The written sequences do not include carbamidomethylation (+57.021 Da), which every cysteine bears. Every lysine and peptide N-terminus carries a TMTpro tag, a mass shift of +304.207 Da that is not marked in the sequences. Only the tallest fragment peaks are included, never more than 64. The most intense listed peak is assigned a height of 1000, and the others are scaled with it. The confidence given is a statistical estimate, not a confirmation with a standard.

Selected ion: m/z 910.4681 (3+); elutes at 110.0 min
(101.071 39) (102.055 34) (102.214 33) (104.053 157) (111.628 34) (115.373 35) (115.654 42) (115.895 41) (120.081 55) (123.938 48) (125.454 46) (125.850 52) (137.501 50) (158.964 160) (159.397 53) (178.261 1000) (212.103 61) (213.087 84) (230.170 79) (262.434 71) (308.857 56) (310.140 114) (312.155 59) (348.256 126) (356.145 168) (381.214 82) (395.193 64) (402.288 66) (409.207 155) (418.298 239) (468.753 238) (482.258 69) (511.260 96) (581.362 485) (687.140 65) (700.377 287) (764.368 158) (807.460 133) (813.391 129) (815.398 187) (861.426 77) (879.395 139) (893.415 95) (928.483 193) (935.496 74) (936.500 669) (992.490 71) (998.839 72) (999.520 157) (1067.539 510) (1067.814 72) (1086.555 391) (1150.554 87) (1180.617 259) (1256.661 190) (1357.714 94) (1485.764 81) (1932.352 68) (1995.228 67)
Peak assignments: 764.368 is y7 | 879.395 is y8 | 992.490 is y9 | 1150.554 is y11 | 418.298 is b1 | 581.362 is b2 | 807.460 is b4 | 936.500 is b5 | 1067.539 is b6 | 1180.617 is b7 | 700.377 is y7-CH4SO | 815.398 is y8-CH4SO | 928.483 is y9-CH4SO | 999.520 is y10-CH4SO | 1086.555 is y11-CH4SO | 1256.661 is y13-CH4SO | 1357.714 is y14-CH4SO | 1485.764 is y15-CH4SO | 356.145 is internal-PEE | 101.071 is Q immonium | 102.055 is E immonium | 104.053 is M immonium
Hits:
1) IYPEEMIQTGISAIDGM(+15.99)NSIAR: 90%
Molecular formula: C111[13C]7H194N28[15N]2O39S2
Monoisotopic mass: 2728.3736 Da
Precursor mass error: +3.2 ppm
Intensity explained: 56%
Neutral mass: 2728.382 Da
Order not shown by the fragments: P3-E4, Q8-I11, S12-A13, G16-R22

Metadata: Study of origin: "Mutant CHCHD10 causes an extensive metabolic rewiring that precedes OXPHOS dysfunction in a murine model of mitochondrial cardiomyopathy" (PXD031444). The sample was taken from Mus musculus. Recorded for this sample: material: heart. Cleaved with trypsin. For these measurements the instrument was Orbitrap Fusion Lumos and fragmentation was done by HCD.